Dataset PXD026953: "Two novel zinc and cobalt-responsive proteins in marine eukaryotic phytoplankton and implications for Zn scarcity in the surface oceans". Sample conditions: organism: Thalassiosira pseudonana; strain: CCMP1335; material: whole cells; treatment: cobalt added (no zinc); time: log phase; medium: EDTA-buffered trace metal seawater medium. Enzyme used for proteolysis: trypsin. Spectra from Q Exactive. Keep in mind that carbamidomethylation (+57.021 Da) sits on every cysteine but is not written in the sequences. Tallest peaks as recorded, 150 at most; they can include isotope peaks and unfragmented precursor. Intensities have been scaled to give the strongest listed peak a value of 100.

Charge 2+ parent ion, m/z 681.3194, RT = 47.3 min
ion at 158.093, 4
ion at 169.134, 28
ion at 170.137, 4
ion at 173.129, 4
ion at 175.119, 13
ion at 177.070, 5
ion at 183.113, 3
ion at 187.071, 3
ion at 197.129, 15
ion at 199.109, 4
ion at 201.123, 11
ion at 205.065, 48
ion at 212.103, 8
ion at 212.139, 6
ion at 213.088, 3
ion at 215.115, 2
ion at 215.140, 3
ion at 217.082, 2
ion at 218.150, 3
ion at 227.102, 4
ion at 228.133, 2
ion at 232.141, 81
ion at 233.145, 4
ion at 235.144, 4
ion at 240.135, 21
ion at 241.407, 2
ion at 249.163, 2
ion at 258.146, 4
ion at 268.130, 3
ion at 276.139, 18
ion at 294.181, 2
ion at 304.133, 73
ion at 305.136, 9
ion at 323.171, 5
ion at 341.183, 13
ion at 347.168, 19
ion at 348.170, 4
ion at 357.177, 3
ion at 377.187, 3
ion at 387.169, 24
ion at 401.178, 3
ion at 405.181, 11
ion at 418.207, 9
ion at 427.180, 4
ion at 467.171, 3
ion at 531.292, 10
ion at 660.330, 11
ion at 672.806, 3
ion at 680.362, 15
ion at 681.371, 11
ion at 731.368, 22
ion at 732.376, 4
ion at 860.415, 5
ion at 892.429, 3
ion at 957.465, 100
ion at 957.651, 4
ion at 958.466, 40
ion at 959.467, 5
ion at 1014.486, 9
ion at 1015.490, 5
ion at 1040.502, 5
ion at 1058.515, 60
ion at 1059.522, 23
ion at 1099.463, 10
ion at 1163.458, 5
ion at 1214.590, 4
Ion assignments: {"158.09": "y_1-NH3", "173.13": "internal-VT-CO", "175.12": "y_1", "177.07": "a_2", "183.11": "internal-VT-H2O", "187.07": "internal-AN[Deamidated]", "199.11": "internal-TP", "201.12": "internal-VT", "205.07": "b_2", "215.12": "y_2-NH3", "227.10": "internal-PE", "232.14": "y_2", "233.15": "y_2 isotope", "240.14": "b_3-CH4SO", "258.15": "internal-GVT", "276.14": "a_3", "304.13": "b_3", "305.14": "b_3 isotope", "341.18": "b_4-CH4SO", "347.17": "y_3", "348.17": "y_3 isotope", "357.18": "internal-LAN[Deamidated]G", "377.19": "a_4", "387.17": "b_4-H2O", "401.18": "y_4-NH3", "405.18": "b_4", "418.21": "y_4", "427.18": "internal-PEAE", "531.29": "y_5", "660.33": "y_6", "672.81": "prec-NH3 2+", "731.37": "y_7", "732.38": "y_7 isotope", "860.42": "y_8", "957.47": "y_9", "958.47": "y_9 isotope", "959.47": "y_9 2nd isotope", "1040.50": "y_10-H2O", "1058.52": "y_10", "1059.52": "y_10 isotope"}
Best match: M[Oxidation]GVTPEAELAN[Deamidated]GR
Confidence: firm
Modifications: oxidation on M1 and deamidation on N11; Monoisotopic mass: 1360.6293 Da; Precursor error: -3.7 ppm; Explained intensity: 81%; Bonds covered: 11 of 12; Measured neutral mass: 1360.624 Da